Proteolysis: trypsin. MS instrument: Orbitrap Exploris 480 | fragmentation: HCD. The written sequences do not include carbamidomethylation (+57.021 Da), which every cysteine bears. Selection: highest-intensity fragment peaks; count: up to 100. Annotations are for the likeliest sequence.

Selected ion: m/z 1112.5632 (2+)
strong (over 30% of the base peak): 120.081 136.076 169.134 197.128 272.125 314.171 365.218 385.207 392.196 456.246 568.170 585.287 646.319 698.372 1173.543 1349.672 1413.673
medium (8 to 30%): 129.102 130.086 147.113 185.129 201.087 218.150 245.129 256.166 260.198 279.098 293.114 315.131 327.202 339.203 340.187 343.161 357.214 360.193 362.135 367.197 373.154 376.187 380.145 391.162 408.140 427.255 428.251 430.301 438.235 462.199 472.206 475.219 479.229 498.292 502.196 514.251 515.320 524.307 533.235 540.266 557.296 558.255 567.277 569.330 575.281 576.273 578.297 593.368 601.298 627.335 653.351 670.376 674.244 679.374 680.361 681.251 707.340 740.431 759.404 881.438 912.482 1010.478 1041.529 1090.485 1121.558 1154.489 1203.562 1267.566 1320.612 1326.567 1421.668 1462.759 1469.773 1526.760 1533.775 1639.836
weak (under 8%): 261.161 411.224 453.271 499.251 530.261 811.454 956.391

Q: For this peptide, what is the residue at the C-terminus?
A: K (lysine).

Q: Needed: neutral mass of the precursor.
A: 2223.112 Da. Working: subtract the proton mass 1.00728 from the m/z, then multiply by 2.

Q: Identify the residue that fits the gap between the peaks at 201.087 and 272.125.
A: The residue mass of alanine (A) is 71.037, which matches the gap of 71.038.

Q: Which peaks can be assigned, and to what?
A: {"y1": 147.113, "y2": 260.198, "y4": 430.301, "y5": 593.368, "y6": 740.431, "y8": 912.482, "y9": 1041.529, "y12": 1413.673, "y12 2+": 707.340, "y13": 1526.760, "y14": 1639.836, "b2": 201.087, "b3": 272.125, "b4": 385.207, "b5": 456.246, "b6": 585.287, "b7": 698.372, "b8": 811.454, "y1-H2O": 129.102, "y1-NH3": 130.086, "y12-CH4SO": 1349.672, "y13-CH4SO": 1462.759, "b4-H2O": 367.197, "b5-H2O": 438.235, "b6-H2O": 567.277, "b7-H2O": 680.361, "a4": 357.214, "a5": 428.251, "a6": 557.296, "a7": 670.376, "int AAL": 256.166, "int LAE": 314.171, "int QEG": 315.131, "int AALA": 327.202, "int PM[Oxidation]Q": 373.154, "int LAEL": 427.255, "int ELLP": 453.271, "int PM[Oxidation]QE": 502.196, "int PM[Oxidation]QEGD": 674.244, "imm F": 120.081, "imm Y": 136.076}

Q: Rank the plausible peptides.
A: EAALAELLPM[Oxidation]QEGDFYGILK
Certainty: 0.99
Probably mixed in: IFDQAAICYEDIPVYDTFYESDSNIFAK/3 at m/z 1112.18, with y2 218.150, b2 261.161, y3 365.218, b3 376.187, b5 575.281, b6 646.319, y6 679.374, b7 759.404, y8 881.438, y9 1010.478, y10 1173.543, y11 1320.612, b11 1326.567